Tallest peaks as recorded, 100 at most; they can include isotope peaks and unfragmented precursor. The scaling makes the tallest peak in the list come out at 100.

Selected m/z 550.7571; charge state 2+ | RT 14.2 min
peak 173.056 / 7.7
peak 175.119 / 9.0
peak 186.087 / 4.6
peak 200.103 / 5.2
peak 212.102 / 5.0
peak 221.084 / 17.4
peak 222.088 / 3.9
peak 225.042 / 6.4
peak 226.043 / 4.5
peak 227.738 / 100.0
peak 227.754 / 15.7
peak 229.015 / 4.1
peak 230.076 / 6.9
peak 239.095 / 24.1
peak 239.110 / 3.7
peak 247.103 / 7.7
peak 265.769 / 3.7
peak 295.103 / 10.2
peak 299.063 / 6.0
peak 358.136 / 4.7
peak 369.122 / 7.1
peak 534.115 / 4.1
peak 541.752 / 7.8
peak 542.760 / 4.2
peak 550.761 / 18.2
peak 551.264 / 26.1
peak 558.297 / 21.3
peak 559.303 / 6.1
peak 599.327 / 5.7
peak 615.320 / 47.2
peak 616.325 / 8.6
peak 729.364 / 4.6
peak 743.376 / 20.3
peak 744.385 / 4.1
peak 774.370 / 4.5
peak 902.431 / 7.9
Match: DGGQQGPGTGAR, very strong, 99%
PTMs: none | Molecular formula: C42H69N17O18 | Monoisotopic mass: 1099.5006 Da | Error: -0.9 ppm | Matched intensity: 37% | Cleavages seen: 6 of 11 | Precursor neutral mass: 1099.500 Da | Stretches of unproven order: D1-G2, P7-A11
Matched peaks: 175.119 is y(1), 558.297 is y(6), 615.320 is y(7), 743.376 is y(8), 173.056 is b(2), 230.076 is b(3), 358.136 is b(4), 541.752 is precursor-18^2+, 550.761 is precursor^2+, 212.102 is int. GPG, 559.303 is y(6) isotope, 616.325 is y(7) isotope, 744.385 is y(8) isotope

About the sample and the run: The proteins were cleaved with trypsin. Fragmentation used: HCD.